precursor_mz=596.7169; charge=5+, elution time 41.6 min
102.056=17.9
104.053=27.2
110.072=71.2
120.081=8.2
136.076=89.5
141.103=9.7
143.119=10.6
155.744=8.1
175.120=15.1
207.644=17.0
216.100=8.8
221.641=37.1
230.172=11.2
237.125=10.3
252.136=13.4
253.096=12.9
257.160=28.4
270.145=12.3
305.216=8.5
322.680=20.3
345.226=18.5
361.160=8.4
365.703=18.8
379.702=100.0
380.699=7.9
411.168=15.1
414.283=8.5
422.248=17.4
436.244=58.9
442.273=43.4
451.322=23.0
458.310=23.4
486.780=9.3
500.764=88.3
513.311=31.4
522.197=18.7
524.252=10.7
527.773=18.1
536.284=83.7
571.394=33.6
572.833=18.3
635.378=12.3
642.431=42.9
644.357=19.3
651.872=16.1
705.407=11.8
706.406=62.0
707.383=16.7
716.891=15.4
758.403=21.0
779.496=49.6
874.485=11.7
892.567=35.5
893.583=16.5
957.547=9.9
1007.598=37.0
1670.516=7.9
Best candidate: [+304.2071]-HAMNLEAVNTYEGTHDIHALILGR (confident, 99%)
Mods: a TMTpro tag on the N-terminus | Molecular formula: C124[13C]7H208N36[15N]2O39S | Share of listed intensity explained: 74% | Backbone bonds with an ion: 17 of 23 | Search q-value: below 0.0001 | Taxon: Mus musculus | Order taken from the database: V8-E12, G13-T14, L22-G23
Assigned peaks:
| m/z | ion |
|---|---|
| 102.06 | immonium E |
| 104.05 | immonium M |
| 110.07 | immonium H |
| 136.08 | immonium Y |
| 175.12 | y1 |
| 216.10 | int(NT) |
| 221.64 | b1++ |
| 253.10 | int(HD) |
| 257.16 | b2++ |
| 305.22 | intact tag |
| 322.68 | b3++ |
| 345.23 | y3 |
| 379.70 | b4++ |
| 414.28 | a1 |
| 436.24 | b5++ |
| 442.27 | b1 |
| 458.31 | y4 |
| 500.76 | b6++ |
| 513.31 | b2 |
| 527.77 | b7-NH3++ |
| 536.28 | b7++ |
| 571.39 | y5 |
| 572.83 | y10++ |
| 642.43 | y6 |
| 644.36 | b3 |
| 651.87 | y12++ |
| 707.38 | y13-H2O++ |
| 758.40 | b4 |
| 779.50 | y7 |
| 892.57 | y8 |
| 1007.60 | y9 |

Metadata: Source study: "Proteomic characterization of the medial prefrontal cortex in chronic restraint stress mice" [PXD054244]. The sample was taken from Mus musculus. Sample conditions: material: medial prefrontal cortex. The digesting enzyme was trypsin. Recorded on Orbitrap Fusion Lumos.